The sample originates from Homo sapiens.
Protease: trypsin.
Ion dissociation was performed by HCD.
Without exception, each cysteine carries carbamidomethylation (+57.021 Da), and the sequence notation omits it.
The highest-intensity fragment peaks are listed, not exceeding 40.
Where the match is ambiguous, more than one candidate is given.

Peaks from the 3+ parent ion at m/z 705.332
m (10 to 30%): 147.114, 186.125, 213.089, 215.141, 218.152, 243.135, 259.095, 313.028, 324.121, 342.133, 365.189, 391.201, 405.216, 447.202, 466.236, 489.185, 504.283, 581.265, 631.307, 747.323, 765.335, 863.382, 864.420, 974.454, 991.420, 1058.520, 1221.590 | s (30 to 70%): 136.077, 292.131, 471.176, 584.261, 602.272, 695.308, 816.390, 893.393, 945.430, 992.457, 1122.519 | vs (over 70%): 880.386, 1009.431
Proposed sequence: ETEELYQVIEGQNDTM[Oxidation]AK
Certainty: high, 99%
Modified residues: oxidation on M16
Backbone bonds with an ion: 13 of 17
Protein: Myomegalin (PDE4DIP, Q5VU43)
Position in protein: 296-313
Neutral mass: 2112.974 Da
Fragment ions:
136.077 imm Y
147.114 y1
213.089 b2-H2O
215.141 int. EL-CO
218.152 y2
243.135 int. EL
259.095 int. EE
292.131 int. YQ
342.133 b3-H2O
365.189 y3
391.201 int. YQV
405.216 int. LYQ
466.236 y4
471.176 b4-H2O
489.185 b4
504.283 int. LYQV
581.265 y5
584.261 b5-H2O
602.272 b5
631.307 y6-CH4SO
695.308 y6
747.323 b6-H2O
765.335 b6
816.390 y8-CH4SO
880.386 y8
893.393 b7
945.430 y9-CH4SO
974.454 b8-H2O
991.420 y9-H2O
992.457 b8
1009.431 y9
1058.520 y10-CH4SO
1122.519 y10
1221.590 y11